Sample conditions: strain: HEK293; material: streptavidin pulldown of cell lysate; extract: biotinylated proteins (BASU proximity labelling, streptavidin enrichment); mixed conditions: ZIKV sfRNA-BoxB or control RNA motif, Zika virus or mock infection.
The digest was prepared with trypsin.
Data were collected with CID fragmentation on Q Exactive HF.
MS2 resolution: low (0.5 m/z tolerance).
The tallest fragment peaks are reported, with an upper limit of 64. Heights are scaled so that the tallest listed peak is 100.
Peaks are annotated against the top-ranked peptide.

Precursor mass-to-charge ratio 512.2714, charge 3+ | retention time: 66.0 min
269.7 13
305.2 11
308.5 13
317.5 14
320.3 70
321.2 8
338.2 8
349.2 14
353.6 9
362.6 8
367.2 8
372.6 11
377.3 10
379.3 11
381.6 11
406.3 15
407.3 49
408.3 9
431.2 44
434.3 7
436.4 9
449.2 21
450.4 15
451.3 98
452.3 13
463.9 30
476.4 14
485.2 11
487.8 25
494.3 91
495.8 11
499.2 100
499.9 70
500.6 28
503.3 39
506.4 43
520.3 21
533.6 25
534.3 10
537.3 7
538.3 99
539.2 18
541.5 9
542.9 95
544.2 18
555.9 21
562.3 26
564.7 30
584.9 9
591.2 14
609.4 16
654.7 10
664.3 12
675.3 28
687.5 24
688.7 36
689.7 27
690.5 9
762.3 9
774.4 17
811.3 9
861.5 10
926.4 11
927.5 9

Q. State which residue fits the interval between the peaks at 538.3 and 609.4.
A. Here the gap is 71.1, a match for alanine (A) with its residue mass of 71.0.

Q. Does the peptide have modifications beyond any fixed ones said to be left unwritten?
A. Yes. Modification(s): carbamidomethylation on C6 and a TMTpro tag on K11.

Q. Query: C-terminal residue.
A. The residue is lysine (K).

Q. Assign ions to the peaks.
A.
m/z 451.3: y1 +K(tmtpro)
m/z 538.3: y2 +S
m/z 609.4: y3 +A
m/z 362.6: y4²⁺ +D
m/z 436.4: y5²⁺ +F
m/z 564.7: y7²⁺ +PC(cam)
m/z 407.3: b4
m/z 664.3: b6 +PC(cam)
m/z 811.3: b7 +F
m/z 406.3: b7²⁺
m/z 926.4: b8 +D
m/z 463.9: b8²⁺
m/z 499.2: b9²⁺ +A
m/z 542.9: b10²⁺ +S
m/z 434.3: y1-NH3
m/z 520.3: y2-H2O
m/z 506.4: p-H2O³⁺
m/z 408.3: b4+i
m/z 452.3: y1+i
m/z 539.2: y2+i

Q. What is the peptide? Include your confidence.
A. AHVVPC(cam)FDASK(tmtpro)
Confidence in the match: secure, 99%

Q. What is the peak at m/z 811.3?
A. Peak m/z 811.3 -> b7: the first 7 residues (AHVVPCF), charge 1+.